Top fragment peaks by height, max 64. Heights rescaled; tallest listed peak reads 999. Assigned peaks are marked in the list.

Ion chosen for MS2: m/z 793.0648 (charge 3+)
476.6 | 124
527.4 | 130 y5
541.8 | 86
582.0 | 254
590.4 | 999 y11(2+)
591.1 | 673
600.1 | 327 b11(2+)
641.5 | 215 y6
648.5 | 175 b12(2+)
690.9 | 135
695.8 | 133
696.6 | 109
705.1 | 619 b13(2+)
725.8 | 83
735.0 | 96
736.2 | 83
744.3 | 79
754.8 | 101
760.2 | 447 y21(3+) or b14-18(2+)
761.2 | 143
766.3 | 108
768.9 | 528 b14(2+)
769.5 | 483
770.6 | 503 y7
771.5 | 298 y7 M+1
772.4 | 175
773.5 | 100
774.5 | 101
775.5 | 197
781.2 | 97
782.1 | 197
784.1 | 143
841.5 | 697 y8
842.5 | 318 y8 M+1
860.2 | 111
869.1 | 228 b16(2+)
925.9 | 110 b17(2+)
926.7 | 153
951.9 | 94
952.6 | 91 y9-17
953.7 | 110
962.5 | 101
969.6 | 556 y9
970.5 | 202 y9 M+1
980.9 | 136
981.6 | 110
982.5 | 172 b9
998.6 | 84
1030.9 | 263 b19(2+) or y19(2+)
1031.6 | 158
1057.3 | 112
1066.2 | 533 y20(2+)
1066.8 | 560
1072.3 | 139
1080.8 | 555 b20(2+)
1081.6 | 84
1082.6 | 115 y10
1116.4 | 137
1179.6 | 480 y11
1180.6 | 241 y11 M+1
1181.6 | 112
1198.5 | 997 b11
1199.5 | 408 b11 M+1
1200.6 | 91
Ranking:
1. VM[+15.9949]AVNEHGQSEPLQAENPIVAK (high, 99%)
Chemical formula: C101H165N29O35S; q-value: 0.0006; Observed mass: 2376.173 Da; Order not fixed by the main ion series: V1-M2, A3-Q9, S10-E11, P18-V20, A21-K22

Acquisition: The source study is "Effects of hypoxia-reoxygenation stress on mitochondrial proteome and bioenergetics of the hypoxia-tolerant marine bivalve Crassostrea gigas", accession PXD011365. This sample is of Magallana gigas origin. Conditions of this sample: material: gill mitochondria. The protein sample was treated with trypsin for digestion. The data were collected using CID fragmentation. Expect fragment mass errors of up to 0.5 m/z.